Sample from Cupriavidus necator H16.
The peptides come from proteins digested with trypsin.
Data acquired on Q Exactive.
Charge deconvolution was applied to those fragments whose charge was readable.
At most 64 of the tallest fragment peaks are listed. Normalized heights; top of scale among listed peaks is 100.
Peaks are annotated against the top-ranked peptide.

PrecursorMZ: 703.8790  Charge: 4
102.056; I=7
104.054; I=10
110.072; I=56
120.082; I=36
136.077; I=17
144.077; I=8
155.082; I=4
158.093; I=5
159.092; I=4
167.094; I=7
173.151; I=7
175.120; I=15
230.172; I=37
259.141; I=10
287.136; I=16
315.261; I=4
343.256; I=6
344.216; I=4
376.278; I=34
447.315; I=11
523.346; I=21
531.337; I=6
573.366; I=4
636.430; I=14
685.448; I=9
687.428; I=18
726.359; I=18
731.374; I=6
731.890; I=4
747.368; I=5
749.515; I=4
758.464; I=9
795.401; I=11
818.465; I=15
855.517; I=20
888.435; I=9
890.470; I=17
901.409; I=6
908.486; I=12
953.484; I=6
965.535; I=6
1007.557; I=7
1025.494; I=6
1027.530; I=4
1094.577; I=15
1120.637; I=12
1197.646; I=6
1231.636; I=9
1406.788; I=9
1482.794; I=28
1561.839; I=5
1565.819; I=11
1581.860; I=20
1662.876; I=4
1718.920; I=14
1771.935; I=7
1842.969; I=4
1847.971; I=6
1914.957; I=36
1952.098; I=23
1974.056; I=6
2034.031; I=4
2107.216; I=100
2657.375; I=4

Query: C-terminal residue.
Arginine, written R.

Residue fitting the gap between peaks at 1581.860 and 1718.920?
Observed difference: 137.060. Matching residue: histidine (H). Residue mass: 137.059.

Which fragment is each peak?
y1 = 175.120, y6 = 726.359, y8 = 953.484, y11 = 1482.794, y12 = 1581.860, y13 = 1718.920, y14 = 1847.971, b1 = 343.256, b3 = 531.337, b5 = 687.428, b6 = 818.465, b7 = 965.535, b8 = 1094.577, b9 = 1231.636, b14 = 1974.056, y1-NH3 = 158.093, a1 = 315.261, immonium E = 102.056, immonium M = 104.054, immonium H = 110.072, immonium F = 120.082, immonium Y = 136.077, intact tag = 230.172

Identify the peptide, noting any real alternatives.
{"(tmt)-ITSVGMFEHVGK(tmt)DNLPGYFSR": 0.99}

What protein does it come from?
Class I SAM-dependent methyltransferase (H16_A2803, Q0K7Y9), residues 243 to 263.

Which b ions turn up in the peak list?
b1, b3, b5, b6, b7, b8, b9 and b14.

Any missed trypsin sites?
The sequence shows 1: after K12.

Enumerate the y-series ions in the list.
y1, y6, y8, y11, y12, y13 and y14.